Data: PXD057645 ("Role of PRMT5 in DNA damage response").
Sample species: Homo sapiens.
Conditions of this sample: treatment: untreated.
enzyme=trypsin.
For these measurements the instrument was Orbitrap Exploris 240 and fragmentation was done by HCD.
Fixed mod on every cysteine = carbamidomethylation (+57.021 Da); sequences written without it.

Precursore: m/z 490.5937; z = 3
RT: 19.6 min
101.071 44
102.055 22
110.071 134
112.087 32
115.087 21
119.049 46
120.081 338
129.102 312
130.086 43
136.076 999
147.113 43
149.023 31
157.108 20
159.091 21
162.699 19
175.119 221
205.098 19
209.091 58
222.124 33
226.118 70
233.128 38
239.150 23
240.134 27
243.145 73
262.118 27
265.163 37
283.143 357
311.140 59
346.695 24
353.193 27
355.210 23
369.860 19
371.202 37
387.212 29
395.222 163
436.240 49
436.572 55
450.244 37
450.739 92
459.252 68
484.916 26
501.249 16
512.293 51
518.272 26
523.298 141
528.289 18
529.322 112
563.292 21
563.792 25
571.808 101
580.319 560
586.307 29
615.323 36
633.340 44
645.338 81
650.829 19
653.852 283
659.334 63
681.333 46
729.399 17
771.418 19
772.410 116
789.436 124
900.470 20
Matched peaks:
101.071 imm. Q
112.087 imm. R-NH3
120.081 imm. F
136.076 imm. Y
157.108 y1-H2O
175.119 y1
226.118 internal QP
243.145 internal NK
262.118 internal FN
265.163 y4++
283.143 a2
311.140 b2
346.695 y5++
355.210 internal PTR
371.202 internal NKQ
387.212 y9+++
395.222 y6++
436.240 y10+++
436.572 y10+++ isotope
450.244 y7-H2O++
450.739 y7-NH3++
459.252 y7++
484.916 parent-NH3+++
512.293 y4-NH3
518.272 internal FNKQ
523.298 y8++
529.322 y4
571.808 y9-NH3++
580.319 y9++
615.323 internal PYPTR
645.338 y10-NH3++
653.852 y10++
681.333 b5
771.418 y6-H2O
772.410 y6-NH3
789.436 y6
900.470 y7-NH3
Possible sequences: {"YFNKQPYPTRR": "99%"}
PTMs: none
Chemical formula: C68H100N20O17
Monoisotopic mass: 1468.7575 Da
Precursor error: +1.2 ppm
Matched intensity: 80%
Bond coverage: 8 of 10
Protein: Activity-dependent neuroprotector homeobox protein (ADNP, Q9H2P0)
Residues: 774-784
Neutral mass: 1468.759 Da
Residues the ladder does not order: P8-R10